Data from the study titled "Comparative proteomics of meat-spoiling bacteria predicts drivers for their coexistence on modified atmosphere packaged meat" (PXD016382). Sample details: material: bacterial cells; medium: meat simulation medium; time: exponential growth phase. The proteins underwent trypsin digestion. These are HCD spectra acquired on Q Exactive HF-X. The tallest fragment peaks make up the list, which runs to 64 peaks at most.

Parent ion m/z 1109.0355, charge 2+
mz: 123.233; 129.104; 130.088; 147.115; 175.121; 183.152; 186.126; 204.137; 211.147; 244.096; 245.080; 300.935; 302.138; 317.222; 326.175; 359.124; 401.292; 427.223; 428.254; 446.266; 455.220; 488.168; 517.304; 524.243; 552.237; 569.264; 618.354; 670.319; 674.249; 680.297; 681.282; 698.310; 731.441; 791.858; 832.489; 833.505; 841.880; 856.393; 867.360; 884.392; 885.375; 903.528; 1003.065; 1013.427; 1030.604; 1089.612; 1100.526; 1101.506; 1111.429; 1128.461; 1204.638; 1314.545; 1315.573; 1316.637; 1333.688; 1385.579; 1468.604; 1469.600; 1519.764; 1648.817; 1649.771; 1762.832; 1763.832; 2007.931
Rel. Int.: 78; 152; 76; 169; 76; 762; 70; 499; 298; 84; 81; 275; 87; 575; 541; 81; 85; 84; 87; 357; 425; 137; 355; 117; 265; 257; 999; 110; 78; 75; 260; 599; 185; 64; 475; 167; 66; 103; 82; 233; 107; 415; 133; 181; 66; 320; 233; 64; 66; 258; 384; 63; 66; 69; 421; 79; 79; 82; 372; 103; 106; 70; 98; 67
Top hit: PIDENEWEDWATITAELGK
Confidence: 99%
Monoisotopic mass: 2216.0273 Da
Matched intensity: 85%
Neutral mass: 2216.056 Da
Peak annotations: 147.115 y1 +K, 204.137 y2 +G, 317.222 y3 +L, 446.266 y4 +E, 517.304 y5 +A, 618.354 y6 +T, 731.441 y7 +I, 832.489 y8 +T, 903.528 y9 +A, 1089.612 y10 +W, 1204.638 y11 +D, 1333.688 y12 +E, 1519.764 y13 +W, 1648.817 y14 +E, 211.147 b2 +PI, 326.175 b3 +D, 455.220 b4 +E, 569.264 b5 +N, 698.310 b6 +E, 884.392 b7 +W, 1013.427 b8 +E, 1128.461 b9 +D, 1314.545 b10 +W, 1385.579 b11 +A, 129.104 y1-H2O, 130.088 y1-NH3, 186.126 y2-H2O, 428.254 y4-H2O, 552.237 b5-NH3, 680.297 b6-H2O, 681.282 b6-NH3, 867.360 b7-NH3, 1111.429 b9-NH3, 1469.600 b12-NH3, 183.152 a2, 427.223 a4, 856.393 a7, 1100.526 p-NH3 2+, 244.096 int. EN, 245.080 int. DE, 302.138 int. TAE, 359.124 int. DEN, 488.168 int. DENE